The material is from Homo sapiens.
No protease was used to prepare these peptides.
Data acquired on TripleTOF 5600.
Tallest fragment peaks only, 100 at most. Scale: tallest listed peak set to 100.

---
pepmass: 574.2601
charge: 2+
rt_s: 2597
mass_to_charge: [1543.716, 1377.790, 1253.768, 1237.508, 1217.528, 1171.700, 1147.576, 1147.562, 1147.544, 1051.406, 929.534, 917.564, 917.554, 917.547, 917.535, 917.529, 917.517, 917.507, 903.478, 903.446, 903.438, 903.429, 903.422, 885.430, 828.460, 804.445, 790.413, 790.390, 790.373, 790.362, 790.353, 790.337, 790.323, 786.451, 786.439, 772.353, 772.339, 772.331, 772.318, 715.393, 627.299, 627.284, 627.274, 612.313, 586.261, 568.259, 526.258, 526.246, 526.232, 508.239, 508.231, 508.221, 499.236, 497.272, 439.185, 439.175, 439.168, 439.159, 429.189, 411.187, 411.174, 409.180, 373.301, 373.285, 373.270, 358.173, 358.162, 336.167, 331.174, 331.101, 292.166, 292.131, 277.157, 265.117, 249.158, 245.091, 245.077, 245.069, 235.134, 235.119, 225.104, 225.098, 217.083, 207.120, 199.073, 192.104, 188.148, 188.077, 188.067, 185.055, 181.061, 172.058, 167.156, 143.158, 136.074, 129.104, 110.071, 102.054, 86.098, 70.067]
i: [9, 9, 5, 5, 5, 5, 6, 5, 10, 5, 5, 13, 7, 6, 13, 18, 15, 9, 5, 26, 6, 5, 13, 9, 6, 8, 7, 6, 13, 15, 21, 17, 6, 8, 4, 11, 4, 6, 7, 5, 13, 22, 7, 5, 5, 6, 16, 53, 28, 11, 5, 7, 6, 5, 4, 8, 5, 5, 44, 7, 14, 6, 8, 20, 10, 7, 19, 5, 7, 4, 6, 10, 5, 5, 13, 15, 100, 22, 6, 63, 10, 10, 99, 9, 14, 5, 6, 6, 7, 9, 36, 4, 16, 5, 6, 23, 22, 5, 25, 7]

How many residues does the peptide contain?
Peptide length = 9 residues.

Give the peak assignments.
- 245.08: b2+
- 217.08: a2+
- 526.25: y4+
- 429.19: y3+
- 86.10: Imm-L/I
- 110.07: Imm-H
- 627.28: y5+
- 790.35: y6+
- 358.16: b3+
- 411.17: y3-H2O+
- 292.13: y2+
- 885.43: y7-H2O+
- 70.07: Imm-P
- 136.07: Imm-Y
- 903.44: y7+
- 508.23: y4-H2O+
- 102.05: Imm-E
- 336.17: internal TPH
- 772.34: y6-H2O+

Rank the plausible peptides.
DELYTPHSW (0.99)